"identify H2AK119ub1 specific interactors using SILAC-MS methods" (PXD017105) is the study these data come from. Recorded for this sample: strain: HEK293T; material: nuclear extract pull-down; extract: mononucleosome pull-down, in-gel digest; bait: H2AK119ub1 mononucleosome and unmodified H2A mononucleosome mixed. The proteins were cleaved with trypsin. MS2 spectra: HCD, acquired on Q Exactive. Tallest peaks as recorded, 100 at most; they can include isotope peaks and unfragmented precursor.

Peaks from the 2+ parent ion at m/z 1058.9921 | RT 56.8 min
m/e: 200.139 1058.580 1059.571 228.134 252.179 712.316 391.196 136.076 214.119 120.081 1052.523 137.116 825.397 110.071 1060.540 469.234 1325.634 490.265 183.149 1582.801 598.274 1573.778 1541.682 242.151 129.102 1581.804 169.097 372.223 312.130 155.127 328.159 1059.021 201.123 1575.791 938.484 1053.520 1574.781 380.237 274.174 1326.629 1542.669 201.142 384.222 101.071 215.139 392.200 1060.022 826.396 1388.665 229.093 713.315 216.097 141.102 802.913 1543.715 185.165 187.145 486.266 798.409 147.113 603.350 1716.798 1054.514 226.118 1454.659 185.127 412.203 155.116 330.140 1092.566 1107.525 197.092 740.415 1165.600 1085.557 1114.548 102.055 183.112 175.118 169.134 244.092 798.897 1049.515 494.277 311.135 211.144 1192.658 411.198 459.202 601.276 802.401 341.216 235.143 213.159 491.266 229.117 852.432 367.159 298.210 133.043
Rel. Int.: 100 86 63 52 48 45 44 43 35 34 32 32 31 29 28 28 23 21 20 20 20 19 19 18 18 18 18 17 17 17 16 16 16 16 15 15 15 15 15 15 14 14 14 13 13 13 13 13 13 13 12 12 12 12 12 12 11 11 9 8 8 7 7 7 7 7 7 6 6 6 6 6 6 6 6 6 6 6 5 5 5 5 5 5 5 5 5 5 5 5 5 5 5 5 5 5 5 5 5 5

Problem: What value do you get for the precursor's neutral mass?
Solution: With 1.00728 as the proton mass, (m/z − 1.00728) × 2 = 2115.970 Da.

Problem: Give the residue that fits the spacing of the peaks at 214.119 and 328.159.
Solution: The step is 114.040; asparagine (N) has residue mass 114.043 and matches it.

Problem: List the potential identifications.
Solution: VNNTFSEC[+57.0215]LNLINEGC[+57.0215]PK[+8.0142] (90%)

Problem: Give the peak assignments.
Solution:
252.179 y2+
712.316 y6+
214.119 b2+
120.081 imm. F
1052.523 y9+
137.116 y1-H2O+
825.397 y7+
469.234 y4+
1325.634 y11+
598.274 y5+
312.130 int NNT-H2O
155.127 y1+
328.159 b3+
938.484 y8+
1053.520 y9+ iso1
1326.629 y11+ iso1
826.396 y7+ iso1
1388.665 b12-NH3+
713.315 y6+ iso1
1454.659 y12+
412.203 y3+
330.140 int NNT
197.092 b2-NH3+
1165.600 y10+
102.055 imm. E
311.135 b3-NH3+
411.198 b4-H2O+
341.216 int LNL
133.043 imm. C(cam)